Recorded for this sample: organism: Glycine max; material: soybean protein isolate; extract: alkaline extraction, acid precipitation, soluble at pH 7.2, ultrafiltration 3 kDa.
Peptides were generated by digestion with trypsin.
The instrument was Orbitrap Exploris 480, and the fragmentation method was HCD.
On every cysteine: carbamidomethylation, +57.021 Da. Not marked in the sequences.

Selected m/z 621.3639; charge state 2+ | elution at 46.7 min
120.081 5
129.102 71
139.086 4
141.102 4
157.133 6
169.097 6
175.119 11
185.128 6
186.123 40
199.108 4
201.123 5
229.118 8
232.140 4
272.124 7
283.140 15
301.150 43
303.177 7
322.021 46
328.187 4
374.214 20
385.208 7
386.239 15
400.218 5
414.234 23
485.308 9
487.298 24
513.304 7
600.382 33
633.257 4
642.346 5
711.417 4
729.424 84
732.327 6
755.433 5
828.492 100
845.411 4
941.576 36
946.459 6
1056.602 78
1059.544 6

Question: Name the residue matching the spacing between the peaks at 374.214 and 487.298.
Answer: Gap: 113.084 | Match: leucine or isoleucine (L/I) | Residue mass: 113.084

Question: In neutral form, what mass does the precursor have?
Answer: Neutral mass: 1240.713 Da; formula: (m/z − 1.00728) × 2.

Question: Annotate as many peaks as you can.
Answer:
b2-NH3 169.097
y1 175.119
b2 186.123
internal DI-CO 201.123
internal DI 229.118
y2 232.140
b3-H2O 283.140
b3 301.150
y3 303.177
internal DIV 328.187
y4 374.214
a4 386.239
b4 414.234
a5 485.308
y5 487.298
b5 513.304
y6 600.382
b6 642.346
y7-H2O 711.417
y7 729.424
b7 755.433
y8 828.492
y9 941.576
y10 1056.602

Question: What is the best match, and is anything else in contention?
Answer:
1) GKDIVELIAAGR, very high, 99%
Likely also present: AILTLVNNDDR [z=2] - b2 185.128, y5 633.257, y6 732.327, y7 845.411, y8 946.459, y9 1059.544